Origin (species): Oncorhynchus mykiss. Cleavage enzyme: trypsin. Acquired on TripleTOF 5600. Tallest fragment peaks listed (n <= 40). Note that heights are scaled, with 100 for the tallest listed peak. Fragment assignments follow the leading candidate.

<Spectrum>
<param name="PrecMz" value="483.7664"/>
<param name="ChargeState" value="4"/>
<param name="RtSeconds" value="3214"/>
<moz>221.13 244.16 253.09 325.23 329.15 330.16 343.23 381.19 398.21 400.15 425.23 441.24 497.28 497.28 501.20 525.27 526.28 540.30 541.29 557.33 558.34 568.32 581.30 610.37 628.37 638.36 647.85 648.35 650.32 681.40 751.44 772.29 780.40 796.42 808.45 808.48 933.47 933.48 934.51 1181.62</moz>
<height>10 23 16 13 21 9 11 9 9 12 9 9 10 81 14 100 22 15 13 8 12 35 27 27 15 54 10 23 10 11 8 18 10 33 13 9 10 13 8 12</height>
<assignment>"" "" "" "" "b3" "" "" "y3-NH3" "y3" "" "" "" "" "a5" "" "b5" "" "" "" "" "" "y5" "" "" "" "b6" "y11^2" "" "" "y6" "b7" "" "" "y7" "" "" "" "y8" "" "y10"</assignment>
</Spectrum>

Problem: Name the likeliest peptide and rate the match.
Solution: GDRPVILTFHDIGLNHK
Conf.: 0.99

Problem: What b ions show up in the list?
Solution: b3, b5, b6 and b7.

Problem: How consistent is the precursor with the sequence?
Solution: The error is -0.6 ppm, given a calculated m/z of 483.7667.